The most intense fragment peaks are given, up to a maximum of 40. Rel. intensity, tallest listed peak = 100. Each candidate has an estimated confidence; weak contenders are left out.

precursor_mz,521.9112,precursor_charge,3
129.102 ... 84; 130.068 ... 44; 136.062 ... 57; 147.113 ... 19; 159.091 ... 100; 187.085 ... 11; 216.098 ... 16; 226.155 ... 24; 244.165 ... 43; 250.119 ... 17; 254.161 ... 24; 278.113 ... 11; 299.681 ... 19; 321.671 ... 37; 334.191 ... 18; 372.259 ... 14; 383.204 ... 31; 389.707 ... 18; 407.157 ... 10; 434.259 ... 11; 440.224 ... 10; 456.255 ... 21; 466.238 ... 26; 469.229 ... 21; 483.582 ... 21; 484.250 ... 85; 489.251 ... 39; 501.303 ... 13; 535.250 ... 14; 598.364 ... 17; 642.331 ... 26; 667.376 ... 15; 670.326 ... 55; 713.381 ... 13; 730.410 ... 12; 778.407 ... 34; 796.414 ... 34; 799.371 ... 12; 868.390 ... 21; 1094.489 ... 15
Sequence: RPETWES[+79.9663]PEKPK
ID confidence: 0.99
Lower-ranked matches: none close
Mods: phosphorylation on S7; Chemical formula: C66H103N18O24P; Precursor error: -0.8 ppm; Matched intensity: 66%; Bond coverage: 10 of 11; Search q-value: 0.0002; Species: Homo sapiens; Residues whose order the peaks leave open: R1-P2
Annotated peaks:
- y1-H2O, 129.102
- y1, 147.113
- Imm-W, 159.091
- y2-H2O, 226.155
- y2, 244.165
- b2, 254.161
- y5(2+), 299.681
- y6-H3PO4(2+), 334.191
- y3, 372.259
- b3, 383.204
- a4, 456.255
- b4-H2O, 466.238
- b4, 484.250
- precursor-H3PO4(3+), 489.251
- y4, 501.303
- a5, 642.331
- y6-H3PO4, 667.376
- b5, 670.326
- y7-H3PO4, 796.414
- b6, 799.371
- b7-H3PO4, 868.390
- b9-H3PO4, 1094.489

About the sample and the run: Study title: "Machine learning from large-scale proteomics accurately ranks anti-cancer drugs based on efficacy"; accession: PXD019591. This one is from Homo sapiens. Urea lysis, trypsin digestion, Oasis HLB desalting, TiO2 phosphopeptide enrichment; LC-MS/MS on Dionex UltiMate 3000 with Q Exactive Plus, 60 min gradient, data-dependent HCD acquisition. The sample: material: cancer cell line. Digestion protease: trypsin. Instrument | Q Exactive Plus.